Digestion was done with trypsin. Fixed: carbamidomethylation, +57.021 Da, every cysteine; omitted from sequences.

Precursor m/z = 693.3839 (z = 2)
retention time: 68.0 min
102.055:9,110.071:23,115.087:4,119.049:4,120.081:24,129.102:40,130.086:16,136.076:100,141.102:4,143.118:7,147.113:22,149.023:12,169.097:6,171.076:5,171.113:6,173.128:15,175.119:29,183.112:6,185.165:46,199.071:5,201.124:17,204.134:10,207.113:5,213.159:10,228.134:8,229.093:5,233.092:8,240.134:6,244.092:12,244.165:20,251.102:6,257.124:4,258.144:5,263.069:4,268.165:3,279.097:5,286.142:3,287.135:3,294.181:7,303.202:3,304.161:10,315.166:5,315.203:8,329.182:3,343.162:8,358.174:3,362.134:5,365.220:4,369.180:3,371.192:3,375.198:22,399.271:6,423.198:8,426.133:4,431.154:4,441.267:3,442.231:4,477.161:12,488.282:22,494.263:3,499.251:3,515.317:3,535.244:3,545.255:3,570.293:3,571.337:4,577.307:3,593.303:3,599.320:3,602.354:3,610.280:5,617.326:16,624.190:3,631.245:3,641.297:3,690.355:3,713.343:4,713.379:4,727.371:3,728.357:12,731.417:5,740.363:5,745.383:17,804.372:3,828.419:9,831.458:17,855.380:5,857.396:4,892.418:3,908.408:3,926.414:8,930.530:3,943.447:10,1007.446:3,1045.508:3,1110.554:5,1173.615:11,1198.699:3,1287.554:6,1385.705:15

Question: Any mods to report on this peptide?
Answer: No modification to report.

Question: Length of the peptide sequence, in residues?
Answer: Its length is 15 residues.

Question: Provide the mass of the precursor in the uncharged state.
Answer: That works out to 1384.753 Da: (m/z − 1.00728) × 2.

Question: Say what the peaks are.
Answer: E immonium at 102.06, y1-H2O at 129.10, y1-NH3 at 130.09, y1 at 147.11, a2 at 185.17, b2 at 213.16, y2 at 244.17, y3 at 315.20, y5 at 515.32, y6 at 602.35, y9 at 831.46, y10 at 930.53, y13 at 1173.62

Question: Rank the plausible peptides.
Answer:
1) VIGGEVGATSSLAPK - confident, 99%

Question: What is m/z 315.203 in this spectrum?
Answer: m/z 315.203 is due to y3, that is, the last 3 residues (APK), charge 1+.

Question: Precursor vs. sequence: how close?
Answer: Computed m/z 693.3854, giving -2.1 ppm error.

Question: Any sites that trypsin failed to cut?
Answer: None.